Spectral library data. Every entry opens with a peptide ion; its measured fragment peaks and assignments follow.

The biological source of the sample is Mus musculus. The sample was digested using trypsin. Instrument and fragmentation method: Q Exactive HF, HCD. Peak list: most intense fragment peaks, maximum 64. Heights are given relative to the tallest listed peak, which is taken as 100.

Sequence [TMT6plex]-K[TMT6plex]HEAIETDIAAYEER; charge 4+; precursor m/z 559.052
MZ=136.076|INT=86 = immonium Y
MZ=143.082|INT=5 = internal-AA
MZ=154.061|INT=6
MZ=155.126|INT=5
MZ=156.123|INT=5
MZ=157.133|INT=8 = internal-AI-CO
MZ=158.092|INT=24 = y1-NH3
MZ=175.119|INT=66 = y1
MZ=185.129|INT=5 = internal-AI
MZ=195.077|INT=10
MZ=201.123|INT=9
MZ=207.113|INT=28 = internal-AY-CO
MZ=213.087|INT=7 = internal-ET-H2O
MZ=217.082|INT=7 = internal-TD
MZ=226.119|INT=6
MZ=230.170|INT=21 = intact tag
MZ=231.097|INT=5 = internal-ET
MZ=235.108|INT=11 = internal-AY
MZ=241.082|INT=6 = internal-EE-H2O
MZ=252.098|INT=5
MZ=259.092|INT=6 = internal-EE
MZ=265.118|INT=13 = internal-YE-CO
MZ=267.109|INT=5 = internal-HE
MZ=269.124|INT=14
MZ=285.181|INT=9 = b3^3
MZ=286.151|INT=4 = y2-H2O
MZ=287.135|INT=15 = y2-NH3
MZ=293.113|INT=12 = internal-YE
MZ=301.424|INT=7
MZ=304.161|INT=77 = y2
MZ=306.145|INT=6 = internal-AAY
MZ=308.860|INT=10 = b4^3
MZ=348.749|INT=12
MZ=362.747|INT=25 = b2^2
MZ=380.156|INT=5
MZ=398.167|INT=11
MZ=405.273|INT=4
MZ=413.270|INT=16
MZ=415.193|INT=6 = y3-H2O
MZ=416.177|INT=6 = y3-NH3
MZ=427.268|INT=75 = b3^2
MZ=433.204|INT=34 = y3
MZ=448.789|INT=19
MZ=462.787|INT=98 = b4^2
MZ=505.332|INT=24
MZ=519.329|INT=44 = b5^2
MZ=546.272|INT=7
MZ=569.853|INT=7
MZ=579.240|INT=5 = y4-NH3
MZ=583.851|INT=39 = b6^2
MZ=587.427|INT=11 = b1
MZ=596.267|INT=59 = y4
MZ=625.369|INT=11 = b7-H2O^2
MZ=634.374|INT=8 = b7^2
MZ=667.305|INT=70 = y5
MZ=682.882|INT=12 = b8-H2O^2
MZ=691.888|INT=100 = b8^2
MZ=738.342|INT=62 = y6
MZ=796.347|INT=4
MZ=851.427|INT=6 = y7
MZ=924.568|INT=5 = b4
MZ=1224.644|INT=5
MZ=1225.643|INT=10
MZ=1227.647|INT=9
Confidence in the match: 99%

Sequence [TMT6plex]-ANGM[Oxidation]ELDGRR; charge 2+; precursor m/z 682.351
MZ=150.989|INT=7
MZ=157.109|INT=5 = y1-H2O
MZ=158.093|INT=17 = y1-NH3
MZ=173.150|INT=3
MZ=175.119|INT=100 = y1
MZ=176.160|INT=3
MZ=186.153|INT=5
MZ=191.605|INT=3
MZ=215.114|INT=4
MZ=220.383|INT=3
MZ=230.170|INT=54 = intact tag
MZ=232.140|INT=24
MZ=248.181|INT=55
MZ=248.187|INT=5
MZ=249.423|INT=3
MZ=273.212|INT=13 = a1
MZ=286.015|INT=4
MZ=290.909|INT=3
MZ=301.207|INT=6 = b1
MZ=301.429|INT=31
MZ=312.372|INT=4
MZ=324.248|INT=3
MZ=325.309|INT=3
MZ=328.209|INT=7
MZ=350.195|INT=16
MZ=361.494|INT=3
MZ=370.229|INT=3 = y3-H2O
MZ=371.215|INT=11 = y3-NH3
MZ=382.167|INT=7
MZ=387.256|INT=14 = a2
MZ=388.241|INT=13 = y3
MZ=398.161|INT=49
MZ=415.250|INT=15 = b2
MZ=431.873|INT=3
MZ=460.985|INT=4
MZ=472.272|INT=14 = b3
MZ=529.284|INT=4
MZ=555.308|INT=5 = b4-CH4SO
MZ=563.297|INT=7
MZ=572.302|INT=17
MZ=610.806|INT=3
MZ=616.844|INT=3
MZ=619.307|INT=4 = b4
MZ=620.337|INT=5
MZ=622.411|INT=6
MZ=630.343|INT=4
MZ=641.347|INT=17
MZ=656.356|INT=6
MZ=661.988|INT=3
MZ=672.511|INT=4
MZ=684.352|INT=14 = b5-CH4SO
MZ=725.290|INT=7
MZ=758.500|INT=4
MZ=760.364|INT=3
MZ=797.433|INT=6 = b6-CH4SO
MZ=841.421|INT=4
MZ=912.463|INT=22 = b7-CH4SO
MZ=949.444|INT=4 = y8
MZ=986.513|INT=5
MZ=1003.577|INT=3
MZ=1014.546|INT=3
MZ=1151.643|INT=4
MZ=1204.380|INT=3
MZ=1267.004|INT=4
Confidence in the match: 98%